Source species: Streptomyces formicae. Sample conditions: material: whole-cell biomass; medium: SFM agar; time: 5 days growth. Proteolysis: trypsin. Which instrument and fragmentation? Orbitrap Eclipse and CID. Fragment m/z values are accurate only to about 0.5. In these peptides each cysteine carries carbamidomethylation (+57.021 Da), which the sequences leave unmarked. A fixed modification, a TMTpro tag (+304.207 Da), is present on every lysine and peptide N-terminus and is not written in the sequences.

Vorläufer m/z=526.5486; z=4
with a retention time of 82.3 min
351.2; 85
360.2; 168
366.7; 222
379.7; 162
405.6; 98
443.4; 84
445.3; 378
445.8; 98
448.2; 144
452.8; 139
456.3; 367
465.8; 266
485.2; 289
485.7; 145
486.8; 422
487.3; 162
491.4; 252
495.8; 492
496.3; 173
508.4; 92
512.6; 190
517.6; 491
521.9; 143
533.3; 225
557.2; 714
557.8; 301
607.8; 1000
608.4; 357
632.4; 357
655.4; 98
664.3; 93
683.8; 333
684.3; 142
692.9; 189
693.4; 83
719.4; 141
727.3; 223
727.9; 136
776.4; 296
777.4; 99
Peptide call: IDVSGLTAFYGSHK (almost certain)
Mods: only the fixed ones; Molecular formula: C84[13C]14H153N19[15N]4O27; Mass error: -0.2 ppm; Share of listed intensity explained: 41%; Protein match: Phosphate transport ATP-binding protein PstB (KY5_3812, A0A291QAK4); Residues: 5-18; Species: Streptomyces formicae; Order taken from the database: I1-D2, A8-K14
What each peak is:
557.2  y_7++
607.8  y_8++ +T
664.3  y_9++ +L
692.9  y_10++ +G
533.3  b_2 +ID
632.4  b_3 +V
719.4  b_4 +S
776.4  b_5 +G
495.8  b_7++ +LT
486.8  b_7-H2O++
777.4  b_5 M+1